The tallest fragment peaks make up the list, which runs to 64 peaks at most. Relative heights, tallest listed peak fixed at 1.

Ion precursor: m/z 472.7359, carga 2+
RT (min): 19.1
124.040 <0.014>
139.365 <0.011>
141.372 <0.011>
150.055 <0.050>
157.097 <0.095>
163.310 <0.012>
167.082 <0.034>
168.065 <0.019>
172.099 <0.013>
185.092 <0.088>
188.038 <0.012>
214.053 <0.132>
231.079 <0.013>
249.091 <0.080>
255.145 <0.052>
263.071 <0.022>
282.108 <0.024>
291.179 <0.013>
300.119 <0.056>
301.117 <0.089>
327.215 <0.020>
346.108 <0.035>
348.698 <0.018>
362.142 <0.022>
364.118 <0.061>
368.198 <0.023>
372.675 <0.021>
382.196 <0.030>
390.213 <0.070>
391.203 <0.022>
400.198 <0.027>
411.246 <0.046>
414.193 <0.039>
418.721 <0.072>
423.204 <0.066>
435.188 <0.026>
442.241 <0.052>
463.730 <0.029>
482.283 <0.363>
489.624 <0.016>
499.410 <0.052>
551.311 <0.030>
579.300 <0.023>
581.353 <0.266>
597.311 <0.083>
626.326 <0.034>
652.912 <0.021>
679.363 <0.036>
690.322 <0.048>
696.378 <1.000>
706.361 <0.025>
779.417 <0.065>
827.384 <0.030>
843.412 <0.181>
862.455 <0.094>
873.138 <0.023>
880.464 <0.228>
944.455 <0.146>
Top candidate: TM(+15.99)DVARHV
Match probability: 99%
Mods: oxidation on M2
Formula: C38H65N13O13S
Error: +2.9 ppm
Explained intensity: 64%
Bond coverage: 7 of 7
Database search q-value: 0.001
Taxon: Homo sapiens
Observed mass: 943.457 Da
Explained peaks:
- 255.15: y2
- 411.25: y3
- 482.28: y4
- 581.35: y5
- 291.18: y5++
- 696.38: y6
- 348.70: y6++
- 843.41: y7
- 249.09: b2
- 364.12: b3
- 690.32: b6
- 827.38: b7
- 414.19: b7++
- 779.42: y7-CH4SO
- 185.09: b2-CH4SO
- 231.08: b2-H2O
- 300.12: b3-CH4SO
- 346.11: b3-H2O
- 626.33: b6-CH4SO
- 463.73: prec-H2O++
- 944.46: prec
- 263.07: int. M(+15.99)D
- 327.22: int. VAR
- 442.24: int. DVAR

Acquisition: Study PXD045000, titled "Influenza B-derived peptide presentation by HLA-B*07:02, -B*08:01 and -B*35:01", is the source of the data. Source species: Homo sapiens. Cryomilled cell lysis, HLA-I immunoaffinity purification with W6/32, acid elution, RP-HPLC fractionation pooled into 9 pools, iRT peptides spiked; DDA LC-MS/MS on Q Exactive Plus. The sample: strain: C1R.B*35:01; material: B-lymphoblastoid cells; genotype: transfected with HLA-B*35:01; treatment: uninfected; extract: HLA class I peptides immunopurified with W6/32 antibody; fraction: pool 9. Peptides analyzed as is, no protease digest.